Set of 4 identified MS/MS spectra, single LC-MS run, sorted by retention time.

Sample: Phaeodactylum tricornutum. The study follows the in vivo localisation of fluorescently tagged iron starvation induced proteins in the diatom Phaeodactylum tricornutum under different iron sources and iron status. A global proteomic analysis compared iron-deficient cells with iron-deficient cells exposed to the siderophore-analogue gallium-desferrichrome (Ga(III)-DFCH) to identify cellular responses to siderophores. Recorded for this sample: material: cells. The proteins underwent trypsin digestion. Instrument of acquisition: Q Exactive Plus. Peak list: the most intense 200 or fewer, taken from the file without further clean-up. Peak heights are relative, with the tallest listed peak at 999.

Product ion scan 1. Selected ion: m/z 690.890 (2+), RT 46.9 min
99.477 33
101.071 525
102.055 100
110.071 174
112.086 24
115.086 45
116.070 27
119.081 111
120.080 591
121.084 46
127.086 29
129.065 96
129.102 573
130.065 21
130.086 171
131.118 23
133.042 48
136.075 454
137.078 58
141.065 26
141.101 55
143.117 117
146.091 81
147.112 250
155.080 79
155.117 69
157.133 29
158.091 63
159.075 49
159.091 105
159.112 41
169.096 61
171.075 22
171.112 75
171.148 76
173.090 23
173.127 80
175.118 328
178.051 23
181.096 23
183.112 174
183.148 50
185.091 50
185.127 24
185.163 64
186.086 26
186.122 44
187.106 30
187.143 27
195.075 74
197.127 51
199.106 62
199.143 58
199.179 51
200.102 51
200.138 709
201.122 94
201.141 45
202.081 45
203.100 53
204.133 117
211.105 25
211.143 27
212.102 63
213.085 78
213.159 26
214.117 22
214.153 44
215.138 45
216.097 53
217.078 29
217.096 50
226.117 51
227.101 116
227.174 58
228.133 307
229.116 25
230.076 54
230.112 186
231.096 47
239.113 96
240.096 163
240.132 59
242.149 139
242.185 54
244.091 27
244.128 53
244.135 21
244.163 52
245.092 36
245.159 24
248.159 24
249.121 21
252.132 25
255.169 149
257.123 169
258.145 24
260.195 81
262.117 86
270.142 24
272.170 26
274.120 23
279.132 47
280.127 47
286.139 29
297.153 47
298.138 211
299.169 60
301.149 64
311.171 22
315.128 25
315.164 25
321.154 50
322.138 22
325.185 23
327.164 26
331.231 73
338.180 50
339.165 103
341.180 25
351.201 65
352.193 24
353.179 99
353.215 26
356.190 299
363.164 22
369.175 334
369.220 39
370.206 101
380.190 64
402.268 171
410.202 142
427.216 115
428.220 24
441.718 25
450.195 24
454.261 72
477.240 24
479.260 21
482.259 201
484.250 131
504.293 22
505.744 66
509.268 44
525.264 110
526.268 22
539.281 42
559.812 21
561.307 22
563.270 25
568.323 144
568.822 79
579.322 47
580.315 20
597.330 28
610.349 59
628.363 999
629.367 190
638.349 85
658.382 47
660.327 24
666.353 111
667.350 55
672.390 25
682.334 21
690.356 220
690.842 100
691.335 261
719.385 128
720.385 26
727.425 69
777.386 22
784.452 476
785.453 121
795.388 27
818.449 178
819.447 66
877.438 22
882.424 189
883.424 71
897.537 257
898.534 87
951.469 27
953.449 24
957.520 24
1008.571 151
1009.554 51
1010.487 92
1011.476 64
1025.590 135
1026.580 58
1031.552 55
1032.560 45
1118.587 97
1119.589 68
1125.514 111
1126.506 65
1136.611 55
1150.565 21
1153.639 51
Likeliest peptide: NLQQLGVPEAAIK [90%]
Calculated mass: 1379.7773 Da
Intensity explained: 42%
Precursor neutral mass: 1379.765 Da
Fragment annotation: 101.07 imm. Q | 102.06 imm. E | 129.10 y1-H2O | 130.09 y1-NH3 | 147.11 y1 | 200.14 a2 | 201.14 a2 isotope | 211.11 b2-NH3 | 228.13 b2 | 242.19 y2-H2O | 260.20 y2 | 280.13 internal PEA-H2O | 298.14 internal PEA | 299.17 internal QLG | 331.23 y3 | 338.18 b3-H2O | 339.17 b3-NH3 | 356.19 b3 | 369.18 internal PEAA | 370.21 internal LQQ | 402.27 y4 | 482.26 internal PEAAI | 484.25 b4 | 504.29 y10-H2O++ | 568.32 y11-H2O++ | 568.82 y11-H2O++ isotope | 579.32 b5-H2O | 597.33 b5 | 610.35 y6-H2O | 628.36 y6 | 629.37 y6 isotope | 727.43 y7 | 784.45 y8 | 785.45 y8 isotope | 897.54 y9 | 898.53 y9 isotope | 1008.57 y10-NH3 | 1025.59 y10 | 1136.61 y11-NH3 | 1153.64 y11

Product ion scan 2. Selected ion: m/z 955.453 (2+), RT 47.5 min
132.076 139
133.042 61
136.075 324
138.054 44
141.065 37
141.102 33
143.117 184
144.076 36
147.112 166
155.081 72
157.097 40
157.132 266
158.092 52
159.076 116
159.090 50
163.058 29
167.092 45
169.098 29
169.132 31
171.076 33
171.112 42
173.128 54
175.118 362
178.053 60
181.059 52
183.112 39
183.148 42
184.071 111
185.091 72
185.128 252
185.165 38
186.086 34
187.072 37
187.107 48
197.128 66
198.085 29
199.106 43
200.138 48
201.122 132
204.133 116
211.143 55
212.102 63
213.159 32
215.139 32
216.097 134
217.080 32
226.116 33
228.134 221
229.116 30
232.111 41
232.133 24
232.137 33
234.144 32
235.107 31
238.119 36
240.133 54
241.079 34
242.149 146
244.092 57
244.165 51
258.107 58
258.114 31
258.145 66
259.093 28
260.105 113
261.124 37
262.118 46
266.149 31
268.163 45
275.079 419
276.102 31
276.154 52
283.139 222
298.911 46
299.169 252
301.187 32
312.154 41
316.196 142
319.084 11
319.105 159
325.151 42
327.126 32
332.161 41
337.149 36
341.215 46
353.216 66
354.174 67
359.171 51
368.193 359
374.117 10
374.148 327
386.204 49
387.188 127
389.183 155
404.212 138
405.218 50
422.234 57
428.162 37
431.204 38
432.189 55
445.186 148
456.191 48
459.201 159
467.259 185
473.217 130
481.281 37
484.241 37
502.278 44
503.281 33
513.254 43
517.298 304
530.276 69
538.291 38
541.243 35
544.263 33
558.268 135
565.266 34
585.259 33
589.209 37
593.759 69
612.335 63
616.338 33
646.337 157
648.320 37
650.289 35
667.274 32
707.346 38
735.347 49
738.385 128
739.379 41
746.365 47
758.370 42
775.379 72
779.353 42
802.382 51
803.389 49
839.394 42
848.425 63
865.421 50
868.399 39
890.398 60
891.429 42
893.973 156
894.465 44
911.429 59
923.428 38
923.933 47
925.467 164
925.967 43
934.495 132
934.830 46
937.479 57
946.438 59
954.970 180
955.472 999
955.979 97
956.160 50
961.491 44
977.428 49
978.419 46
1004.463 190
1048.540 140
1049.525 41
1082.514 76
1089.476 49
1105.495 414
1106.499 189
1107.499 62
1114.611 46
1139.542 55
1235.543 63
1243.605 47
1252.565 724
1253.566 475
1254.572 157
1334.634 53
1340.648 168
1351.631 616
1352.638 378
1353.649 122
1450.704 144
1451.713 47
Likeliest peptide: AINC[Carbamidomethyl]VVFTNDEELQEK with an M+1 precursor [99%]
Calculated mass: 1907.8935 Da
Intensity explained: 37%
Precursor neutral mass: 1908.891 Da (M+1 peak)
Fragment annotation: 133.04 imm. C(cam) | 147.11 y1 | 157.13 a2 | 185.13 b2 | 258.15 y2-H2O | 276.15 y2 | 299.17 b3 | 359.17 internal C[Carbamidomethyl]VV | 374.12 internal DEE | 374.15 internal NC[Carbamidomethyl]V | 386.20 y3-H2O | 387.19 y3-NH3 | 404.21 y3 | 405.22 y3 isotope | 431.20 a4 | 459.20 b4 | 473.22 internal NC[Carbamidomethyl]VV | 517.30 y4 | 530.28 a5 | 541.24 b5-NH3 | 558.27 b5 | 646.34 y5 | 775.38 y6 | 890.40 y7 | 946.44 parent-NH3++ | 1105.50 y9 | 1106.50 y9 isotope | 1107.50 y9 2nd isotope | 1235.54 y10-NH3 | 1252.57 y10 | 1253.57 y10 isotope | 1254.57 y10 2nd isotope | 1351.63 y11 | 1352.64 y11 isotope | 1353.65 y11 2nd isotope | 1450.70 y12 | 1451.71 y12 isotope

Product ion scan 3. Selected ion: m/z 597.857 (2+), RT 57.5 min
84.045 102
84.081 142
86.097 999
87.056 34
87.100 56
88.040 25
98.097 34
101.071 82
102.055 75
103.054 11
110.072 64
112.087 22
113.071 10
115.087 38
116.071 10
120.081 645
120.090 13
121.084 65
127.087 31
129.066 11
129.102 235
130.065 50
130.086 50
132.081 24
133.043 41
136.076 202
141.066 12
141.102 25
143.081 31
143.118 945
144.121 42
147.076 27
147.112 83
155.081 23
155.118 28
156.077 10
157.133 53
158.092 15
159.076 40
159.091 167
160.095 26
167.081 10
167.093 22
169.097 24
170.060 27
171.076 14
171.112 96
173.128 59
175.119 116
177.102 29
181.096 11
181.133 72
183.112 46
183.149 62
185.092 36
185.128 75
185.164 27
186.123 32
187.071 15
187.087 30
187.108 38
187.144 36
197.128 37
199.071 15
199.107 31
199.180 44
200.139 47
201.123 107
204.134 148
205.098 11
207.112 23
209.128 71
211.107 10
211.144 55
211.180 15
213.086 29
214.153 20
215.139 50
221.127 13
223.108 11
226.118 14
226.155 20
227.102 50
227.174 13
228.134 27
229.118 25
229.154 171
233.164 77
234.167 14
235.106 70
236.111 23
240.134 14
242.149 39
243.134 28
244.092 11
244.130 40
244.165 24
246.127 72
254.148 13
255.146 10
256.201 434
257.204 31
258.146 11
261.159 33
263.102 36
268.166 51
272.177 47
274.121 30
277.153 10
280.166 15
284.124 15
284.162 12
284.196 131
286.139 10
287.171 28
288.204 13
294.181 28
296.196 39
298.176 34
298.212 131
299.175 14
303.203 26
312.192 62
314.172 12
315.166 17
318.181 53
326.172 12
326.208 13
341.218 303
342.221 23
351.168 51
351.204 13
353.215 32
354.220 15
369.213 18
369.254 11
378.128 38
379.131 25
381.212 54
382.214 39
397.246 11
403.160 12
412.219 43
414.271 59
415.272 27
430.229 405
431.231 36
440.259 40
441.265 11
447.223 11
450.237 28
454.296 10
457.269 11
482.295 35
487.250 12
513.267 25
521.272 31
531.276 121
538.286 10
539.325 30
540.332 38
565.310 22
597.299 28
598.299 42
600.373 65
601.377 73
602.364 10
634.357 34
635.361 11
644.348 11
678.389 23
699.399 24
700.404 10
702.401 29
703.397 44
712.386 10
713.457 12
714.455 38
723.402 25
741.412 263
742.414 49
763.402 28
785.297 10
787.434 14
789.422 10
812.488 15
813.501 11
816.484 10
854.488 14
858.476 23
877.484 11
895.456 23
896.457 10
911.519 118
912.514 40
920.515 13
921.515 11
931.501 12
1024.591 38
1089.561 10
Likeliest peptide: [Carbamidomethyl]-ILGLPITPEGK [90%]
Calculated mass: 1193.7020 Da
Intensity explained: 51%
Precursor neutral mass: 1193.699 Da
Fragment annotation: 84.05 imm. E-H2O | 84.08 imm. K-NH3 | 86.10 imm. L/I | 87.10 imm. L/I isotope | 102.06 imm. E | 129.10 y1-H2O | 130.09 y1-NH3 | 143.12 a1 | 144.12 a1 isotope | 147.11 y1 | 159.08 internal EG-CO | 171.11 b1 | 181.10 internal TP-H2O | 183.15 internal LP-CO | 186.12 y2-H2O | 187.07 internal EG | 187.11 y2-NH3 | 187.14 internal IT-CO | 197.13 internal IT-H2O | 199.11 internal TP | 204.13 y2 | 211.14 internal LP | 215.14 internal IT | 227.10 internal PE | 256.20 a2 | 257.20 a2 isotope | 268.17 internal GLP | 284.12 internal PEG | 284.20 b2 | 294.18 internal PIT-H2O | 312.19 internal PIT | 314.17 y6-NH3++ | 315.17 y3-H2O | 341.22 b3 | 342.22 b3 isotope | 412.22 y4-H2O | 430.23 y4 | 431.23 y4 isotope | 513.27 y5-H2O | 531.28 y5 | 538.29 internal PITPE | 723.40 y7-H2O | 741.41 y7 | 742.41 y7 isotope | 854.49 y8 | 911.52 y9 | 912.51 y9 isotope | 1024.59 y10

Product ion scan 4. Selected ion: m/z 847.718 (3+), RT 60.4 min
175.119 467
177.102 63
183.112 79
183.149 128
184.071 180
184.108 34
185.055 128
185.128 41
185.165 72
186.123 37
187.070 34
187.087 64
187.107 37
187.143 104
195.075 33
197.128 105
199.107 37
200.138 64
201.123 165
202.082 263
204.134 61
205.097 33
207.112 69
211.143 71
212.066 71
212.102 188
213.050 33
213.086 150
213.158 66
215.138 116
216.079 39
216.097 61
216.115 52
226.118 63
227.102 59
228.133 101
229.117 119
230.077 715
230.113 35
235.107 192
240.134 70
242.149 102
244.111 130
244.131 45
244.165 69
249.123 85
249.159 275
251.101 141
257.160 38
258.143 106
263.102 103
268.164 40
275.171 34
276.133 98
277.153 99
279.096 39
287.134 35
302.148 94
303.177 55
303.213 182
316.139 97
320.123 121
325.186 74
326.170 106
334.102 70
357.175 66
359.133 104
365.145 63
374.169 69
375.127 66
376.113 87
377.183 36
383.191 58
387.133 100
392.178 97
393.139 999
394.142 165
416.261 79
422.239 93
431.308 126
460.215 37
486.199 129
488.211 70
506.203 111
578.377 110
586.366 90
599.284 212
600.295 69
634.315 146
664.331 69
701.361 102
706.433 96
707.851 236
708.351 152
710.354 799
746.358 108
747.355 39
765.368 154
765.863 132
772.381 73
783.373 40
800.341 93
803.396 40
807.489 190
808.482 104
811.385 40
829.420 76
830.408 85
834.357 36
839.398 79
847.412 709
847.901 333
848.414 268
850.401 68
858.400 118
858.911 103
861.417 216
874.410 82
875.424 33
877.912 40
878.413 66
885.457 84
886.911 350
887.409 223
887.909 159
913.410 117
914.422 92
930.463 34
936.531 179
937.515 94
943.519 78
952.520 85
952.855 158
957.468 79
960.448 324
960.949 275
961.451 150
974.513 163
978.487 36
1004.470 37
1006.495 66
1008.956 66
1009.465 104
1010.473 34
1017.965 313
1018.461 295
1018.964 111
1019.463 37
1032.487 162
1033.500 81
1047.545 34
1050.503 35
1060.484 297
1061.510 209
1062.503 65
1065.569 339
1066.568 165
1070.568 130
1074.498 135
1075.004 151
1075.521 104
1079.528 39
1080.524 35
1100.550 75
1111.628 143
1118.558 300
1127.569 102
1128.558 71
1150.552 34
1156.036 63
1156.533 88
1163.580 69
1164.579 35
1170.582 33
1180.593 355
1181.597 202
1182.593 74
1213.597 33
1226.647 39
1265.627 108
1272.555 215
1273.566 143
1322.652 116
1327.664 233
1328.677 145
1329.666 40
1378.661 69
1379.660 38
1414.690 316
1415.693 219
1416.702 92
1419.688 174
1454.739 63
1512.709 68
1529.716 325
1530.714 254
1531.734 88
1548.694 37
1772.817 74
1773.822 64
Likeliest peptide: NDYIDFGWDSFDEETQFKKR with an M+1 precursor [99%]
Calculated mass: 2539.1292 Da
Intensity explained: 51%
Precursor neutral mass: 2540.132 Da (M+1 peak)
Fragment annotation: 175.12 y1 | 177.10 internal FG-CO | 201.12 internal ID-CO | 202.08 a2 | 205.10 internal FG | 207.11 internal SF-CO | 212.07 b2-H2O | 212.10 internal TQ-H2O | 213.05 b2-NH3 | 229.12 internal ID | 230.08 b2 | 230.11 internal TQ | 235.11 internal SF | 249.16 internal YI-CO | 251.10 internal DY-CO | 263.10 internal DF | 276.13 internal QF | 277.15 internal YI | 279.10 internal DY | 303.21 y2 | 320.12 internal DFG | 359.13 internal GWD | 365.15 a3 | 375.13 b3-H2O | 376.11 b3-NH3 | 377.18 internal TQF | 392.18 internal DYI | 393.14 b3 | 394.14 b3 isotope | 431.31 y3 | 488.21 b4-H2O | 506.20 internal DFGW | 578.38 y4 | 664.33 y10++ | 706.43 y5 | 707.85 y11++ | 708.35 y11++ isotope | 765.37 y12++ | 807.49 y6 | 858.40 y13++ | 877.91 y14-H2O++ | 878.41 y14-H2O++ isotope | 886.91 y14++ | 887.41 y14++ isotope | 887.91 y14++ 2nd isotope | 936.53 y7 | 960.45 y15++ | 960.95 y15++ isotope | 961.45 y15++ 2nd isotope | 1008.96 y16-H2O++ | 1009.47 y16-H2O++ isotope | 1017.97 y16++ | 1018.46 y16++ isotope | 1018.96 y16++ 2nd isotope | 1019.46 y16++ 3rd isotope | 1047.55 y8-H2O | 1065.57 y8 | 1066.57 y8 isotope | 1074.50 y17++ | 1075.00 y17++ isotope | 1156.04 y18++ | 1156.53 y18++ isotope | 1163.58 y9-NH3 | 1164.58 y9-NH3 isotope | 1180.59 y9 | 1181.60 y9 isotope | 1182.59 y9 2nd isotope | 1327.66 y10 | 1328.68 y10 isotope | 1414.69 y11 | 1415.69 y11 isotope | 1416.70 y11 2nd isotope | 1512.71 y12-NH3 | 1529.72 y12 | 1530.71 y12 isotope | 1772.82 y14 | 1773.82 y14 isotope